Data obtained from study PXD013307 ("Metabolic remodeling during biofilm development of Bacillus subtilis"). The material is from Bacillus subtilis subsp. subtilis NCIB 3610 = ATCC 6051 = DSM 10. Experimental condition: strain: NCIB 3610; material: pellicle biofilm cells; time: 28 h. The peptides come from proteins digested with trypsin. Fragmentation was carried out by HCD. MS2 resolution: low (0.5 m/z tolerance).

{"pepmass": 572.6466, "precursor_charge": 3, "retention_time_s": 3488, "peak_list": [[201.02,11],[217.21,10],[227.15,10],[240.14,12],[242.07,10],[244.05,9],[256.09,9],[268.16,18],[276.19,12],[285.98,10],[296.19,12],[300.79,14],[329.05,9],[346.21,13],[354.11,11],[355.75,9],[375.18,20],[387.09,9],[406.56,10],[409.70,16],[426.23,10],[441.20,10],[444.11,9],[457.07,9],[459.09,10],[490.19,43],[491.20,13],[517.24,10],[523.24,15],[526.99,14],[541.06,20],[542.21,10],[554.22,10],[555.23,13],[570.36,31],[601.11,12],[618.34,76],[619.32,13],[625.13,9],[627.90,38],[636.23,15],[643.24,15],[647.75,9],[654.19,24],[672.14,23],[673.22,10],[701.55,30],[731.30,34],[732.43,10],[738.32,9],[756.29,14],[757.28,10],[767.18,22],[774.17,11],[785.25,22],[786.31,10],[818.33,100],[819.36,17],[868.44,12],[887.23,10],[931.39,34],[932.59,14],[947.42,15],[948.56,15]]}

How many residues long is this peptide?
Length: 16 residues.

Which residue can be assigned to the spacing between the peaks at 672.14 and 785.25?
Gap: 113.11 | Match: leucine or isoleucine (L/I) | Residue mass: 113.08

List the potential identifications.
{"EGVGDTLLISLQDVTR": 0.99}

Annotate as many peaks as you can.
276.19 [y2], 285.98 [b3], 375.18 [y3], 490.19 [y4], 491.20 [y4 isotope], 523.24 [y9++], 570.36 [y10-H2O++], 618.34 [y5], 619.32 [y5 isotope], 654.19 [b7-H2O], 672.14 [b7], 673.22 [b7 isotope], 731.30 [y6], 732.43 [y6 isotope], 785.25 [b8], 786.31 [b8 isotope], 818.33 [y7], 819.36 [y7 isotope], 931.39 [y8], 932.59 [y8 isotope]

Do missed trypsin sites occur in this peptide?
It has none.

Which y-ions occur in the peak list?
y2, y3, y4, y5, y6, y7, y8 and y9.